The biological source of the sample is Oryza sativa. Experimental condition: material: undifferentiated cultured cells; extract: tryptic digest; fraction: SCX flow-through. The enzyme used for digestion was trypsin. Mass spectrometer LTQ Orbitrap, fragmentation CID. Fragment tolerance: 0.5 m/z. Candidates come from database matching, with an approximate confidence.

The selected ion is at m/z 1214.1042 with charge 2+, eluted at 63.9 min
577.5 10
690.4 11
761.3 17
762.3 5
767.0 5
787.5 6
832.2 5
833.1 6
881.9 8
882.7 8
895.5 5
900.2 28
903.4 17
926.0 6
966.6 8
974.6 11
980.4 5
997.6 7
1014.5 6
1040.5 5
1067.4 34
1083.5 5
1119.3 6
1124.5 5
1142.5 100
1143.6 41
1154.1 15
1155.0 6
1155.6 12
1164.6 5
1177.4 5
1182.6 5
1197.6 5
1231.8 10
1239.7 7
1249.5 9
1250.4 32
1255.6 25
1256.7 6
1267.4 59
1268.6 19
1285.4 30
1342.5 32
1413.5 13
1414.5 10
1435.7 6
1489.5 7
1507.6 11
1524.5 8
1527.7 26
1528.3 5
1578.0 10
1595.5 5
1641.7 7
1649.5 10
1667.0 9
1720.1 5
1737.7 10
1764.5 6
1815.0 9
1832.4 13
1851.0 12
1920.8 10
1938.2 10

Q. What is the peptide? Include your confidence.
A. ENLDLSDLNASLPAAAAALSAEDR
How sure: 0.99

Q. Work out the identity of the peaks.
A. 577.5 is y5, 690.4 is y6, 761.3 is y7, 832.2 is y8, 903.4 is y9, 974.6 is y10, 1142.5 is y12, 1255.6 is y13, 1342.5 is y14, 1413.5 is y15, 1527.7 is y16, 787.5 is b7, 900.2 is b8, 1014.5 is b9, 1285.4 is b12, 1524.5 is b15, 1667.0 is b17, 1737.7 is b18, 1851.0 is b19, 1124.5 is y12-H2O, 1083.5 is y22-H2O++, 997.6 is b9-NH3, 1067.4 is b10-H2O, 1155.6 is b11-NH3, 1267.4 is b12-H2O, 1435.7 is b14-H2O, 1507.6 is b15-NH3, 1920.8 is b20-NH3, 762.3 is y7 isotope, 1143.6 is y12 isotope, 1256.7 is y13 isotope, 1414.5 is y15 isotope

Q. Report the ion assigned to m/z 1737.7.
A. The identity of the m/z 1737.7 peak is b18: the first 18 residues (ENLDLSDLNASLPAAAAA), charge 1+.

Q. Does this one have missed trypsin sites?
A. The peptide contains none.

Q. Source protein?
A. Nucleosome assembly protein 1;1 (NAP1;1, Q5VND6), residues 6 to 29.